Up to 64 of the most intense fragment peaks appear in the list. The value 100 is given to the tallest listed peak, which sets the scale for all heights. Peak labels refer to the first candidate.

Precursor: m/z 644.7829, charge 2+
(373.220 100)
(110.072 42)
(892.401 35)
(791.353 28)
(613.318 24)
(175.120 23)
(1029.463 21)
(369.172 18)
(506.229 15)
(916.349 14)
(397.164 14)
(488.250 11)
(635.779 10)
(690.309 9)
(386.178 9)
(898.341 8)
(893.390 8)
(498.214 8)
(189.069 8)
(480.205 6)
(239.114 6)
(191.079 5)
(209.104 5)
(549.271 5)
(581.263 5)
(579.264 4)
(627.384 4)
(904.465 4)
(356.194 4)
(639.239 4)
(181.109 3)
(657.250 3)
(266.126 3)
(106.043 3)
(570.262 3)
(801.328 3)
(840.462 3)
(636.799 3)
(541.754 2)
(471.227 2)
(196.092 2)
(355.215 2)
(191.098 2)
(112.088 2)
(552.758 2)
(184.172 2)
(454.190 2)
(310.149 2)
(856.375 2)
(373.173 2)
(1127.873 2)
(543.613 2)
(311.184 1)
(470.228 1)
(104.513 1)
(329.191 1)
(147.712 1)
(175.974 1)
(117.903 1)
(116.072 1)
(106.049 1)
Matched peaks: 175.120 y1+ +R | 373.220 y3+ +PT | 488.250 y4+ +D | 690.309 y6+ +SD | 791.353 y7+ +T | 892.401 y8+ +T | 1029.463 y9+ +H | 579.264 y11++ +GA | 189.069 b2+ +MG | 397.164 b4+ +AH | 498.214 b5+ +T | 801.328 b8+ +TSD | 916.349 b9+ +D | 355.215 y3-H2O+ | 356.194 y3-NH3+ | 471.227 y4-NH3+ | 506.229 y9-H2O++ | 541.754 y10-H2O++ | 570.262 y11-H2O++ | 480.205 b5-H2O+ | 898.341 b9-H2O+ | 369.172 a4+ | 635.779 parent-H2O++ | 181.109 internal-AH-CO | 209.104 internal-AH | 239.114 internal-HT | 266.126 internal-GAH | 310.149 internal-AHT | 110.072 immonium H | 112.088 immonium R-NH3
Match: MGAHTTSDDPTR (confidence 99%)
Mods: none
Theoretical neutral mass: 1287.5514 Da
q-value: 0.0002

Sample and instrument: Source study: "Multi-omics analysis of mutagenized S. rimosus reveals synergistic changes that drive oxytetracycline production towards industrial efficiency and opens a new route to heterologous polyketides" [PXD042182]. Source organism: Streptomyces rimosus subsp. rimosus. The sample: material: cells. The proteins had been digested by trypsin. The mass spectrometer was Q Exactive HF. These are deconvoluted peaks, so an ion of higher charge, the precursor included, can appear at its 1+ m/z.